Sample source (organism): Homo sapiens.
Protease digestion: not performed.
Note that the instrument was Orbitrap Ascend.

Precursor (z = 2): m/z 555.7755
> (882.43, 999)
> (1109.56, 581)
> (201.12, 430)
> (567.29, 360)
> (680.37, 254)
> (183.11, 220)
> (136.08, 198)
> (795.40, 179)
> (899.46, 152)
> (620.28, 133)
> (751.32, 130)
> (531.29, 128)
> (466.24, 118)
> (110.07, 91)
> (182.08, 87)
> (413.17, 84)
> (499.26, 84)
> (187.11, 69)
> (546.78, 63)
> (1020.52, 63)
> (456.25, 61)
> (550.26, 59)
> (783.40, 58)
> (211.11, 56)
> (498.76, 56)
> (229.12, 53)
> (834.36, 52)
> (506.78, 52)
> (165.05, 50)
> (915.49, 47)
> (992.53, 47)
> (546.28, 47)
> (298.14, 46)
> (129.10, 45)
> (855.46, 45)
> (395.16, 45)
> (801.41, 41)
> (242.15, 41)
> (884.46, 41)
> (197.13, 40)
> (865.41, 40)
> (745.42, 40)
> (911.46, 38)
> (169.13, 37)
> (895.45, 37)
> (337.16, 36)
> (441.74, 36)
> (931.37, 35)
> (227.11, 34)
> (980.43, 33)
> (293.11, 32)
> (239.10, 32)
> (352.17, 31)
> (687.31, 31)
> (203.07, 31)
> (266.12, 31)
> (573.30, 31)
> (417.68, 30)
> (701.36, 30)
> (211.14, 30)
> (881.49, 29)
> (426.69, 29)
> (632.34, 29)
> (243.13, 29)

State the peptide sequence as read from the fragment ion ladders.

For precursor m/z 555.7755 and charge 2+: neutral mass 1109.536 Da.

y ions read from the C-terminal end; the starting point is water plus a proton (19.018):
y1 182.08: +163.06 = Y
y3 466.24: +284.16 = tentatively Q + R, order unknown
y4 567.29: +101.05 = T
y5 680.37: +113.08 = L/I
y6 795.40: +115.03 = D
y7 882.43: +87.03 = S
Subtracting the last y ion from MH+: 228.11 = tentatively D + L/I, or E + V, order unknown

b series read N-terminus first; origin at a proton (1.007):
b2 229.12: +228.11 = tentatively D + L/I, or E + V, or M + P, order unknown
b(n) 801.41: +572.29 = an unread stretch
How far from the last b ion to MH+ minus water? 291.12 = tentatively Q + Y, order unknown

Across the two ladders, b 801.41 to the complement of y 466.24: 156.10 = R
Across the two ladders, b 801.41 to the complement of y 182.08: 128.06 = Q

Sequence with mass gaps: <228.11>SDLTRQY. I and L are not distinguished.

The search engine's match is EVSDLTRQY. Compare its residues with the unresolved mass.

228.11 = EV (calculated 228.111)
Peptide mass: 1109.535 Da (calculated).

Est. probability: 0.99
Ion assignments:
| m/z | ion |
|---|---|
| 136.08 | Imm-Y |
| 182.08 | y1 |
| 187.11 | internal-VS |
| 201.12 | a2 |
| 203.07 | internal-SD |
| 211.11 | b2-H2O |
| 229.12 | b2 |
| 293.11 | y2-NH3 |
| 298.14 | b3-H2O |
| 413.17 | b4-H2O |
| 466.24 | y3 |
| 550.26 | y4-NH3 |
| 567.29 | y4 |
| 680.37 | y5 |
| 783.40 | b7-H2O |
| 795.40 | y6 |
| 801.41 | b7 |
| 865.41 | y7-NH3 |
| 882.43 | y7 |
| 911.46 | b8-H2O |